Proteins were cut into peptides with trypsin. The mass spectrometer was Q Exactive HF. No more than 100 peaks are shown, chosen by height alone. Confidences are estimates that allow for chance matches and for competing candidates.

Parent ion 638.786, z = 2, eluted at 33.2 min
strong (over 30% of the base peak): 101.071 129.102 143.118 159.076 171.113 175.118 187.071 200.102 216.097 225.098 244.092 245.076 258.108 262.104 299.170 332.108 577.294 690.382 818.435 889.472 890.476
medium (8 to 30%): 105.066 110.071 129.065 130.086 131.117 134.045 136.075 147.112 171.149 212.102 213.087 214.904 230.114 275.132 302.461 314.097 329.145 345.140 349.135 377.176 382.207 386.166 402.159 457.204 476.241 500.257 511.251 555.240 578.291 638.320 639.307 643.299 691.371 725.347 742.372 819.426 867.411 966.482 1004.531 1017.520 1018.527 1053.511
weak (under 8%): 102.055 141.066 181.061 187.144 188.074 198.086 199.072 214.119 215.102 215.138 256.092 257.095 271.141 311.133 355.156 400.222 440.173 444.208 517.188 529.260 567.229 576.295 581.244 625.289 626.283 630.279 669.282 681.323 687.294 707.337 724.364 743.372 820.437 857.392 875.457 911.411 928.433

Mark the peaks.
imm(Q) at 101.071; imm(E) at 102.055; y1+ at 134.045; a2+ at 143.118; b2+ at 171.113; y2-H2O+ at 244.092; y2-NH3+ at 245.076; y2+ at 262.104; b3+ at 299.170; internal-NVD at 329.145; y3-NH3+ at 332.108; internal-TEN at 345.140; y3+ at 349.135; b4-H2O+ at 382.207; b4+ at 400.222; y4-H2O+ at 402.159; internal-TENV at 444.208; b5-H2O+ at 511.251; y5-H2O+ at 517.188; b5+ at 529.260; b6-H2O+ at 625.289; b6-NH3+ at 626.283; precursor-NH3++ at 630.279; b6+ at 643.299; b7-H2O+ at 724.364; b7-NH3+ at 725.347; b7+ at 742.372; b7+ 13C at 743.372; b8+ at 857.392; b9-NH3+ at 911.411; b9+ at 928.433

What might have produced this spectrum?
GLQTENVDASQD
Estimated confidence: 0.99
Looks chimeric with: DAAQAQLTVSDR (2+, m/z 637.82): y1+ at 175.118; b2+ at 187.071; b3+ at 258.108; y3+ at 377.176; b4+ at 386.166; b5+ at 457.204; y5+ at 577.294; y6+ at 690.382; y7+ at 818.435; y8+ at 889.472